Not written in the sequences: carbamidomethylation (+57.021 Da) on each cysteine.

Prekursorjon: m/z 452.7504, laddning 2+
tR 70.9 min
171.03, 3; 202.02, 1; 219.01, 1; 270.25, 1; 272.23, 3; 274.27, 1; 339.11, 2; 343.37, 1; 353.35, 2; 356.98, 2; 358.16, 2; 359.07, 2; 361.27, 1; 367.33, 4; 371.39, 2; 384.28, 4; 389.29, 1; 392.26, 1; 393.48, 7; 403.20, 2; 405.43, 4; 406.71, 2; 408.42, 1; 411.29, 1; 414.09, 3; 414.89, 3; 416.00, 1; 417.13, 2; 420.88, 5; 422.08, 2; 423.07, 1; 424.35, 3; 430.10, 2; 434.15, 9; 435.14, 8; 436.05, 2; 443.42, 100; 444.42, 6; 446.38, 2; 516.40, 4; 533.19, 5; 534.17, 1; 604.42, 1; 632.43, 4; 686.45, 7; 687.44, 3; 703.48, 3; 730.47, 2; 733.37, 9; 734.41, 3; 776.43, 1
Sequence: AM[+15.9949]GIELVR (confidence 0.95)
PTMs: oxidation on M2 | Chemical formula: C38H69N11O12S | Theoretical neutral mass: 903.4848 Da | Intensity explained: 46% | Bonds covered: 2 of 7 | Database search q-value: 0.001 | Observed mass: 903.486 Da
Identified fragments: precursor-H2O++ (443.42); y6 (686.45); y4 (516.40); y6 isotope (687.44)

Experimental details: For digestion, trypsin was used. Which instrument and fragmentation? LTQ Orbitrap Velos and CID. Expect fragment mass errors of up to 0.5 m/z.